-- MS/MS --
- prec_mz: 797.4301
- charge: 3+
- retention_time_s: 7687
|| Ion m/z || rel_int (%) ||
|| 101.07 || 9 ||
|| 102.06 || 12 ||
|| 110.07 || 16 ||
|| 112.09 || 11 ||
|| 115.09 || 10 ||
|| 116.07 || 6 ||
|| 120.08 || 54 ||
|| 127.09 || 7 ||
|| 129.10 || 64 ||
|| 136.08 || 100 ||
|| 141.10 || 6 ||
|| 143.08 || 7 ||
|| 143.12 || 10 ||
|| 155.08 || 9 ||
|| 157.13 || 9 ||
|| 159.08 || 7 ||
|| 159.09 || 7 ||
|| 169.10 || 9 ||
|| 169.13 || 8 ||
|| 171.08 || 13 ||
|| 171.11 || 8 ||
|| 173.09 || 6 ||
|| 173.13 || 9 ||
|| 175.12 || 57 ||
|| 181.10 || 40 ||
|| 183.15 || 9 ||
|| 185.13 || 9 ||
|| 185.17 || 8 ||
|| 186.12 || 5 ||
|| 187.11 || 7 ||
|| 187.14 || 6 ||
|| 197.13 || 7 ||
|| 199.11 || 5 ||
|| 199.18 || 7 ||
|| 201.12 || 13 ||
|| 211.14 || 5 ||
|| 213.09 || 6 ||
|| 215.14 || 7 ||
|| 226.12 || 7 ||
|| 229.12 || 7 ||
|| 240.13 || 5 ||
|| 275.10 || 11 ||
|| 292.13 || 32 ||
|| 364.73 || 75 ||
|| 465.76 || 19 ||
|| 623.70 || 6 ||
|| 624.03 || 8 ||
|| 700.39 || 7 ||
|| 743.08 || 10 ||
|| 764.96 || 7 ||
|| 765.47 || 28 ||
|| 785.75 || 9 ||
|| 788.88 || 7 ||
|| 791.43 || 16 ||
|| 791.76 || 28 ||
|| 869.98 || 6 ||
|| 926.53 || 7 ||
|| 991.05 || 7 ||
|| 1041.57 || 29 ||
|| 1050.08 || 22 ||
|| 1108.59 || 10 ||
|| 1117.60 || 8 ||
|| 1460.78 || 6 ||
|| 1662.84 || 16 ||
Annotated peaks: {"175.12": "y1 +R", "364.73": "y6 2+", "465.76": "y8 2+ +SD", "700.39": "y12 2+", "1050.08": "y18 2+", "743.08": "y19 3+ +Q", "292.13": "b2 +YQ", "1460.78": "b12", "1662.84": "b14 +SD", "1108.59": "b19 2+", "869.98": "y15-NH3 2+", "926.53": "y16-NH3 2+", "991.05": "y17-NH3 2+", "1041.57": "y18-NH3 2+", "275.10": "b2-NH3", "791.43": "prec-H2O 3+", "791.76": "prec-NH3 3+", "143.12": "int GL-CO", "171.11": "int GL", "173.13": "int LS-CO", "201.12": "int LS", "229.12": "int VE", "101.07": "imm. Q", "102.06": "imm. E", "112.09": "imm. R-NH3", "136.08": "imm. Y"}
Ranked matches:
- YQTELSLRQLVESDINGLRR, 0.90
Molecular formula: C102H172N32O34
Precursor mass error: -1.2 ppm
Intensity explained: 55%
Bonds covered: 6 of 19
Protein match: Keratin, type I cuticular Ha1 (KRT31, Q15323)
Position in protein: 145-164
Species: Homo sapiens
Measured neutral mass: 2389.268 Da

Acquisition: Sample organism: Homo sapiens. The sample: method: Q Exactive, nanoUPLC C18, data-dependent MS/MS; material: archaeological dental calculus; extract: FASP tryptic peptides. For digestion, trypsin was used. Dissociation method: HCD.